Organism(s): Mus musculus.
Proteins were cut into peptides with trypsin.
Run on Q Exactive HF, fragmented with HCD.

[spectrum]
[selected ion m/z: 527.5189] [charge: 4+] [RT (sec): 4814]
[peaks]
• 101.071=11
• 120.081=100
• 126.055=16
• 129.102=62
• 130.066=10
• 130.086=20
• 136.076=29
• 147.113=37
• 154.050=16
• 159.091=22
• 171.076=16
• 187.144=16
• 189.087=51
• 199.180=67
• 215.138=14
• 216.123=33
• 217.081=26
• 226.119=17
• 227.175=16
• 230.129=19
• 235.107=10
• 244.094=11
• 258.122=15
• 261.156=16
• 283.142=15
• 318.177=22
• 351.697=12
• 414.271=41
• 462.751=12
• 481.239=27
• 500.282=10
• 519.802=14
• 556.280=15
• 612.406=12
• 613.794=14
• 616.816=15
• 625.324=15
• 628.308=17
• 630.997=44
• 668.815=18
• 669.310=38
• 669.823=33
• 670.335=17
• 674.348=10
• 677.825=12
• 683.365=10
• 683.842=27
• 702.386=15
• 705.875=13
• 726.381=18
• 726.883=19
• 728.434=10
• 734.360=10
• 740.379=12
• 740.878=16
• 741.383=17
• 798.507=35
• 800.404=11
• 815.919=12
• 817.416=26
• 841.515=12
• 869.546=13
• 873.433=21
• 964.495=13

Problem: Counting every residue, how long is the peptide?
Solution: 17 residues.

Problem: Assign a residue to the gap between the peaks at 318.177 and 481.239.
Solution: The two peaks differ by 163.062; this matches tyrosine (Y), residue mass 163.063.

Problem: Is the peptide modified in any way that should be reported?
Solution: None to report.

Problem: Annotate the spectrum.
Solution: 101.071 immonium Q | 120.081 immonium F | 129.102 y1-H2O | 130.086 y1-NH3 | 136.076 immonium Y | 147.113 y1 | 189.087 a2 | 217.081 b2 | 261.156 y2 | 318.177 y3 | 481.239 y4 | 616.816 y10²⁺ | 628.308 y5 | 630.997 y15³⁺ | 683.842 b11²⁺ | 740.379 b12²⁺ | 740.878 b12²⁺ M+1 | 741.383 b12²⁺ M+2

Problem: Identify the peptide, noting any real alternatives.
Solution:
1) SEFRQNLGRMFIFYGNK, 0.99
Probably mixed in: WASVVVPLGK, charge 2, m/z 528.32; its peaks: 258.122 b2 | 414.271 y4 | 612.406 y6 | 798.507 y8 | 869.546 y9